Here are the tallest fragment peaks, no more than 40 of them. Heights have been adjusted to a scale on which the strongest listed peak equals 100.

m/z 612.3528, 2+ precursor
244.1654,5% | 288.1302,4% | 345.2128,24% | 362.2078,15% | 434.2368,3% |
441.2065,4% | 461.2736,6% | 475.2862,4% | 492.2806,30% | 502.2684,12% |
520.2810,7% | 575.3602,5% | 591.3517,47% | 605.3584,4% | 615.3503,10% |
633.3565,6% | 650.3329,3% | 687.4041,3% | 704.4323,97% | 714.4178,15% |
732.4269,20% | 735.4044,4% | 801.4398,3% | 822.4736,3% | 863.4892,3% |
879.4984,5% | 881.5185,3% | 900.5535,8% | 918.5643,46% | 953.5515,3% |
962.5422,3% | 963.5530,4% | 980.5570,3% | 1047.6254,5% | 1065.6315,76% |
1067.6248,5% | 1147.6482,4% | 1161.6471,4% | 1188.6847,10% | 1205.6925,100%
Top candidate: GTFK(+86.04)LVFTPK
Probability correct: 0.90
Mods: hydroxyisobutyrylation on K4 | Calculated mass: 1222.6962 Da | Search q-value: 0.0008 | From protein: Isocitrate dehydrogenase [NADP], mitochondrial (Idh2, P54071) | Protein positions: 190-199 | Observed mass: 1222.691 Da | Stretches of unproven order: G1-T2, P9-K10
Identified fragments: y2 (244.1654), y3 (345.2128), y4 (492.2806), y5 (591.3517), y6 (704.4323), y7 (918.5643), y8 (1065.6315), b4 (520.2810), b5 (633.3565), b6 (732.4269), b7 (879.4984), y6-NH3 (687.4041), y7-H2O (900.5535), y8-H2O (1047.6254), b3-H2O (288.1302), b4-H2O (502.2684), b5-H2O (615.3503), b6-H2O (714.4178), b8-H2O (962.5422), int FK(+86.04) (362.2078), int LVFT (461.2736)

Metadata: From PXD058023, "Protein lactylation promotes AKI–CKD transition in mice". The sample analysed here came from Mus musculus. The sample: material: kidney. Digestion was done with trypsin. Analysis was carried out on timsTOF Pro. The peak lists were processed by MaxQuant, which moves fragments of known charge to their 1+ m/z.